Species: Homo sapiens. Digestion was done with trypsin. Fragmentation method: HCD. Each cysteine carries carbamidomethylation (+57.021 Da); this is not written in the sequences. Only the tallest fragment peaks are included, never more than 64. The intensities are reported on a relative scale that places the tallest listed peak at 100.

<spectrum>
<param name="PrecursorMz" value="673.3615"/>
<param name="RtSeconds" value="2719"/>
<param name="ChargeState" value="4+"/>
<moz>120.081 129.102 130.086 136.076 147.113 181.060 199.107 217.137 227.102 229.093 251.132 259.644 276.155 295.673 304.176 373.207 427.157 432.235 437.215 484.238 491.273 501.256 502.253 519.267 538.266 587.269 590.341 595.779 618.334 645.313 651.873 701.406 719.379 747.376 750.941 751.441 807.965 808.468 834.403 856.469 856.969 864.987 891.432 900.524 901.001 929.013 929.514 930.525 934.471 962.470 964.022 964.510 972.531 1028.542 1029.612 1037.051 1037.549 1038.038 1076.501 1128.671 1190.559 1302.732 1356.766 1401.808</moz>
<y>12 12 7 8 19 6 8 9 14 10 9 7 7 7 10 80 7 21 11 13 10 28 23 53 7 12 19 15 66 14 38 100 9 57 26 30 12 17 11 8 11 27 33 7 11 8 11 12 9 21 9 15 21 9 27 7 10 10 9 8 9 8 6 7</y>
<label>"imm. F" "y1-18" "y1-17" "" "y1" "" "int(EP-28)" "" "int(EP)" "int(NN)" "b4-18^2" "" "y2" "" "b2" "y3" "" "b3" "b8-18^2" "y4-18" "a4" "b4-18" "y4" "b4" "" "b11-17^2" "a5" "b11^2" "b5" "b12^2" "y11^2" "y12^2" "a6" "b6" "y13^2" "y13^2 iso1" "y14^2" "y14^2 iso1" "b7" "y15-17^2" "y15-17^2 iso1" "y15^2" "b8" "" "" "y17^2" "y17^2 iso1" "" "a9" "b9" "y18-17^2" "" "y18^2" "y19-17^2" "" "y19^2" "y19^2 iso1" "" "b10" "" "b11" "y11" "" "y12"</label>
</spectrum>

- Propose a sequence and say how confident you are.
  RFQSVESGANNVVFIRTLGIEPEK 99%

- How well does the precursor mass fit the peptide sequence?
  The calculated m/z equals 673.3620; accordingly, the error equals -0.7 ppm.